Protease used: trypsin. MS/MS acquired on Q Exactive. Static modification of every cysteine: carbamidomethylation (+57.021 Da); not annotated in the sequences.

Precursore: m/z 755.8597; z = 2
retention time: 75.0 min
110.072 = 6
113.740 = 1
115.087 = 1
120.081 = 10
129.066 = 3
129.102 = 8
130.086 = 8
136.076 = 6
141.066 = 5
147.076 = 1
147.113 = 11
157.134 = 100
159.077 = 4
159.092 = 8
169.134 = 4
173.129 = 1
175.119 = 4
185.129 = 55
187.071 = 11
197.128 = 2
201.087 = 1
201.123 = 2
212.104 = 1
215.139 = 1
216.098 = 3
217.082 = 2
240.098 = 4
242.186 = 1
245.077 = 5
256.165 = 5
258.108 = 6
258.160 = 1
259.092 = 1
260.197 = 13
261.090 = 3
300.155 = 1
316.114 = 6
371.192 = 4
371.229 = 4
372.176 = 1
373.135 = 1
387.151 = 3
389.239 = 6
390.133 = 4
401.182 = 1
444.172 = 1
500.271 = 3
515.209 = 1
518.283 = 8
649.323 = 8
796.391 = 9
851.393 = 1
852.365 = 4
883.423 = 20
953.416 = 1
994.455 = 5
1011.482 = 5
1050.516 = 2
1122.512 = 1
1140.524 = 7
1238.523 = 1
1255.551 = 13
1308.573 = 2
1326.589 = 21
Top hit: AIADEQSFMEELK
Est. probability: 99%
Mods: none
Theoretical neutral mass: 1509.7021 Da
Error: +1.8 ppm
Intensity explained: 86%
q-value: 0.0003
Precursor neutral mass: 1509.705 Da
Peak labels:
  157.134 a2
  185.129 b2
  1326.589 y11
  883.423 y7
  1255.551 y10
  260.197 y2
  187.071 internal AD
  147.113 y1
  120.081 Imm-F
  796.391 y6
  518.283 y4
  649.323 y5
  129.102 y1-H2O
  130.086 y1-NH3
  1140.524 y9
  258.108 internal EQ
  389.239 y3
  316.114 internal ADE
  256.165 b3
  994.455 y8-NH3
  1011.482 y8
  245.077 internal DE
  371.192 b4
  240.098 internal EQ-H2O
  159.077 internal AD-CO
  390.133 internal MEE
  371.229 y3-H2O
  500.271 y4-H2O
  261.090 internal ME
  216.098 internal QS
  217.082 internal DE-CO
  1308.573 y11-H2O
  444.172 internal ADEQ
  300.155 internal IAD
  259.092 internal EE
  373.135 internal DEQ
  1122.512 y9-H2O
  1238.523 y10-NH3
  242.186 y2-H2O
  372.176 internal EEL